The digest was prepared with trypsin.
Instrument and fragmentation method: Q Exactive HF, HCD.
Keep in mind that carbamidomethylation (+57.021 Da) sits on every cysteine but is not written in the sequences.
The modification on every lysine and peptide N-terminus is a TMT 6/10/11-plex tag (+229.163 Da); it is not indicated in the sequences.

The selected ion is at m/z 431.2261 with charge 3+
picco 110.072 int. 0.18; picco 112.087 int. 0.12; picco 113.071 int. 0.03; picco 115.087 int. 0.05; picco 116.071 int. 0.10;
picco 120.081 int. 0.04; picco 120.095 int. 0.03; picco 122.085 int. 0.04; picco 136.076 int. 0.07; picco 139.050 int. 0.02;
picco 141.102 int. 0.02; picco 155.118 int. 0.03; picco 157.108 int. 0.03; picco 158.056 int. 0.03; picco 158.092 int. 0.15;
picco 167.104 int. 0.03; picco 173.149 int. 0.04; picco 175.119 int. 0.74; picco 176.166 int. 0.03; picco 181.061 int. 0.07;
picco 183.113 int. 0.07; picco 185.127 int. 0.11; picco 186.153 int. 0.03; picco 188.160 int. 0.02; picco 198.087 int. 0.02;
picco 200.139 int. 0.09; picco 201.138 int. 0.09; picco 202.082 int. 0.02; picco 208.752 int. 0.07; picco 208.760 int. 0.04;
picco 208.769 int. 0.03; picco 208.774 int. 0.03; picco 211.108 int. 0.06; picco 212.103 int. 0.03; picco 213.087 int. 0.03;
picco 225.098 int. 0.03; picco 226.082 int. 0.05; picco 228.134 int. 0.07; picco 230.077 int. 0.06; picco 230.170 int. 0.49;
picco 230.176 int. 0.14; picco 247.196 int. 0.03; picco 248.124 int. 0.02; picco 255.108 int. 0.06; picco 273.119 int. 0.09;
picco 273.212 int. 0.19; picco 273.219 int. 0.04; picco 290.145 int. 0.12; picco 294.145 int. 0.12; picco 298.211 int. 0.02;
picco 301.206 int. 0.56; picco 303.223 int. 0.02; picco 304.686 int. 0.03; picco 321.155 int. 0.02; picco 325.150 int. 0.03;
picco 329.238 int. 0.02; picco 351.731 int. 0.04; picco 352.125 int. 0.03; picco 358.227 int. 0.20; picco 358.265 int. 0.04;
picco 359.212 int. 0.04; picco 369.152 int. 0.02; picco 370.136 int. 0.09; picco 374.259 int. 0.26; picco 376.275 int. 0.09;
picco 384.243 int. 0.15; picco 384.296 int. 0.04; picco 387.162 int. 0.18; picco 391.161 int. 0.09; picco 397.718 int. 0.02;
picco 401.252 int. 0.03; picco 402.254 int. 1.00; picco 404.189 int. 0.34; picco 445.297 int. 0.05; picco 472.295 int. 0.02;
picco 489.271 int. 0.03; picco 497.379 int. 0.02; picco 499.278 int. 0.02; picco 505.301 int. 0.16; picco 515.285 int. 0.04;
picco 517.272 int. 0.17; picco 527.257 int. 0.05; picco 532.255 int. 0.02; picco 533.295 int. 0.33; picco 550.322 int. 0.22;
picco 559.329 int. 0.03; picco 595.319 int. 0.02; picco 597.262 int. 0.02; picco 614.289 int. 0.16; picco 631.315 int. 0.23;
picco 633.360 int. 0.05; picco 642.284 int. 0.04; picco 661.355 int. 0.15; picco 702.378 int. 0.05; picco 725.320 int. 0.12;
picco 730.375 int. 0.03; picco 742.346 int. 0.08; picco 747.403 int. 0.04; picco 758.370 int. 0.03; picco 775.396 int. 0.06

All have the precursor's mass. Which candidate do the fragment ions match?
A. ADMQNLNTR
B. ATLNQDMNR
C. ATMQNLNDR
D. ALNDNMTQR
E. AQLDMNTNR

C (ATMQNLNDR). The matched b and y ions number 2 for A, 3 for B, 10 for C, 2 for D and 2 for E.

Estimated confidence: 99%
Assignments:
112.087	imm(R-NH3)
157.108	y1-H2O
158.092	y1-NH3
175.119	y1
200.139	internal NL-CO
202.082	internal ND-CO
228.134	internal NL
230.077	internal ND
230.170	intact tag
273.119	y2-NH3
273.212	a1
290.145	y2
301.206	b1
374.259	a2
384.243	b2-H2O
387.162	y3-NH3
402.254	b2
404.189	y3
505.301	a3
515.285	b3-H2O
517.272	y4
533.295	b3
614.289	y5-NH3
631.315	y5
633.360	a4
661.355	b4
742.346	y6-NH3
747.403	a5
758.370	b5-NH3
775.396	b5